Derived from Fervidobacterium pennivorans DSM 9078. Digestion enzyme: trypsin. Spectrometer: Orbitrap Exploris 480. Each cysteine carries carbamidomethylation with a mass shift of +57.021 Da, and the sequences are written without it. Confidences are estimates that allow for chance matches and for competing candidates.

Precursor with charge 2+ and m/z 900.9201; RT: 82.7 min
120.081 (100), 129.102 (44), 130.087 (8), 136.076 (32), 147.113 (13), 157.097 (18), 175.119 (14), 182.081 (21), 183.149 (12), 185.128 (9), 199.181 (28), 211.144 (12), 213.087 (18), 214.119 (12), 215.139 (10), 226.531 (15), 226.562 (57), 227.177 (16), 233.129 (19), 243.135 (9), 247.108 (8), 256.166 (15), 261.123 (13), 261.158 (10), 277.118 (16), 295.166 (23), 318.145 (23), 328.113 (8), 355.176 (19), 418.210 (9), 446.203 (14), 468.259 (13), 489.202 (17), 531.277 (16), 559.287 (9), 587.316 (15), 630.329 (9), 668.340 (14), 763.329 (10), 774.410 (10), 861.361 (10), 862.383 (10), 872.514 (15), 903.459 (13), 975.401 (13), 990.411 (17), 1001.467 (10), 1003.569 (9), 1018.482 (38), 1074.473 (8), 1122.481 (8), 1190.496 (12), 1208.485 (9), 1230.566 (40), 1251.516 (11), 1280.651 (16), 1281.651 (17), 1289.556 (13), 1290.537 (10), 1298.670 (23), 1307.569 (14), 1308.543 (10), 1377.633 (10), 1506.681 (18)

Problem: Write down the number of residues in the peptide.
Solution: 15 residues long.

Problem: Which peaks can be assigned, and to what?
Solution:
120.081: Imm-F
129.102: a2
136.076: Imm-Y
157.097: b2
182.081: y1
256.166: b3
295.166: y2
328.113: int DPD
489.202: int PDFE
774.410: b7
903.459: b8
1001.467: b9-NH3
1018.482: b9
1230.566: b11
1377.633: b12
1506.681: b13

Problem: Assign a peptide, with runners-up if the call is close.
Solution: GVVNFKEEDPDFEIY
Probability correct: 99%

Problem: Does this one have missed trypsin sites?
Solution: Yes, 1; the enzyme did not cut after K6.

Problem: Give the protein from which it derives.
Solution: Succinyl-CoA synthetase, beta subunit (Ferpe_0305, H9UAA3), residues 293 to 307.

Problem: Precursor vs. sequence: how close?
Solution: Expected m/z 900.9200; deviation +0.1 ppm.